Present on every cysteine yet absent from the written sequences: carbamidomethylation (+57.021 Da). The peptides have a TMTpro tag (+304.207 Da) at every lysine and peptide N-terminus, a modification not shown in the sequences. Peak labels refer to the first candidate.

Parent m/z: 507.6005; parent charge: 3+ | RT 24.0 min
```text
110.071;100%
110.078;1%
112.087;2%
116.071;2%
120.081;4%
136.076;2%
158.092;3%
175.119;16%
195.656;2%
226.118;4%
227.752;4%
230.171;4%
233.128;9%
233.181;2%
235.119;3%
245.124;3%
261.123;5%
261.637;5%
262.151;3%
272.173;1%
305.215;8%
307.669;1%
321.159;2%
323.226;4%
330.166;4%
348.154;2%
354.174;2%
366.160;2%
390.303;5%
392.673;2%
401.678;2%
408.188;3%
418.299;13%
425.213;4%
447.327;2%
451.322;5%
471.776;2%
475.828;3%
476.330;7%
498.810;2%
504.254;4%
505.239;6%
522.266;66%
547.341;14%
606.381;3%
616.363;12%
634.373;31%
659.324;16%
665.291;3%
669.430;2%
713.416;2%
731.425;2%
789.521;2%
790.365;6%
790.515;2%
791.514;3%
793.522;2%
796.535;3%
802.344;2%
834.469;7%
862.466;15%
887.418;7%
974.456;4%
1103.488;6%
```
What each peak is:
mz,ion
175.119,y1
262.151,y2
425.213,y3
522.266,y4
261.637,y4²⁺
659.324,y5
330.166,y5²⁺
790.365,y6
887.418,y7
974.456,y8
1103.488,y9
418.299,b1
547.341,b2
634.373,b3
731.425,b4
862.466,b5
158.092,y1-NH3
245.124,y2-NH3
408.188,y3-NH3
504.254,y4-H2O
505.239,y4-NH3
321.159,y5-H2O²⁺
616.363,b3-H2O
713.416,b4-H2O
390.303,a1
606.381,a3
834.469,a5
233.128,int(PY-CO)
235.119,int(HP)
261.123,int(PY)
348.154,int(PYS)
366.160,int(PMH)
110.071,immonium H
112.087,immonium R-NH3
136.076,immonium Y
305.215,whole tag
Peptide: IESPMHPYSR 99%
Modifications: only the fixed ones | Molecular formula: C61[13C]7H106N16[15N]2O19S | Calculated monoisotopic mass: 1519.7778 Da | Intensity explained: 84% | Bond coverage: 9 of 9 | Species: Homo sapiens | Neutral mass: 1519.780 Da

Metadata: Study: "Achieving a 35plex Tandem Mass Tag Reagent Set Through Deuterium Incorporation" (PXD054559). The specimen is from Homo sapiens. Sample conditions: material: cells. Cleaved with trypsin. Ions fragmented via HCD.